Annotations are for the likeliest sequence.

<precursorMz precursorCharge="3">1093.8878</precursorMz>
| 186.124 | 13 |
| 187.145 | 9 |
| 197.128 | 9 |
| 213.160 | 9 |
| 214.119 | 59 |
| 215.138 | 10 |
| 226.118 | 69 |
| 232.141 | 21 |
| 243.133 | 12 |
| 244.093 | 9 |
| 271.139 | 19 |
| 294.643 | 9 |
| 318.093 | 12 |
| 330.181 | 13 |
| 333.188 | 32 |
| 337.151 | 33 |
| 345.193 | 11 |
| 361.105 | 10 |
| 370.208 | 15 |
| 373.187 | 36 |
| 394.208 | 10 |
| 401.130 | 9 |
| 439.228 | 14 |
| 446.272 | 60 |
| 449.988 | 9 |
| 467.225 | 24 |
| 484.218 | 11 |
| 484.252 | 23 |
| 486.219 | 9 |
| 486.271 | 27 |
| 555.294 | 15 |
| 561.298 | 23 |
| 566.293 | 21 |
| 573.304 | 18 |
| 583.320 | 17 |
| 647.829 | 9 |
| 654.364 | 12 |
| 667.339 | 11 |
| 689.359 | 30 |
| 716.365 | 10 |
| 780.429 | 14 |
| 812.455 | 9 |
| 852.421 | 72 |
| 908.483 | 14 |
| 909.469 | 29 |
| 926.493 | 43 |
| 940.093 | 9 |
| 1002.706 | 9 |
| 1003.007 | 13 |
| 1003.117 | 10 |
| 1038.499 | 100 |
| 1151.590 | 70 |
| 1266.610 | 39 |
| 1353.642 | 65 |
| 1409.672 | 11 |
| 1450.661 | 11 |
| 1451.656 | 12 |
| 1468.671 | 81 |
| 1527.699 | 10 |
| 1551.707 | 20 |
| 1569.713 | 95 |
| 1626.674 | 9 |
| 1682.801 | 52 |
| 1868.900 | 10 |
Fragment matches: y_8 at 1038.499 | y_13 at 1569.713 | y_12 at 1468.671 | y_7 at 852.421 | internal PQ at 226.118 | y_11 at 1353.642 | y_4 at 446.272 | b_2 at 214.119 | y_14 at 1682.801 | b_9 at 926.493 | y_10 at 1266.610 | internal PQF at 373.187 | y_3 at 333.188 | y_6 at 689.359 | b_9-NH3 at 909.469 | internal PQFL at 486.271 | b_5-NH3 at 467.225 | y_5 at 561.298 | b_5 at 484.252 | b_6-NH3 at 566.293 | y_2 at 232.141 | y_13-H2O at 1551.707 | internal NVG at 271.139 | internal PQFLS at 573.304 | b_6 at 583.320 | b_4 at 370.208 | b_8-NH3 at 780.429 | b_9-H2O at 908.483 | a_2 at 186.124 | internal N(+0.98)SD at 318.093 | internal LE at 243.133 | y_12-H2O iso1 at 1451.656 | b_7-NH3 at 667.339 | y_12-H2O at 1450.661 | y_16 at 1868.900 | internal TL at 215.138 | internal TL-CO at 187.145 | internal VL at 213.160 | internal TL-H2O at 197.128 | internal QD at 244.093
Leading candidate: VNVGNVTLEPQFLSVLTN(+0.98)SDIWYQDITGR (prob. 98%)
Molecular formula: C147H227N37O48
Theoretical neutral mass: 3278.6459 Da
Precursor error: -1.3 ppm
Share of listed intensity explained: 79%
Bond coverage: 18 of 28
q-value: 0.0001
Protein match: Uncharacterized protein (CT1804, Q8KBI3)
Position in protein: 220-248
Species: Chlorobaculum tepidum
Order not fixed by the main ion series: V1-N2, V3-G4, T7-E9, P10-L13, S14-V15, D20-I21, G28-R29

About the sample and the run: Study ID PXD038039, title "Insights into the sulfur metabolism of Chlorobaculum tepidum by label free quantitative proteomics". Organism: Chlorobaculum tepidum TLS. Conditions of this sample: material: whole cell lysate; time: 20 hours post incubation. Digestion enzyme: trypsin. Fragmentation = HCD.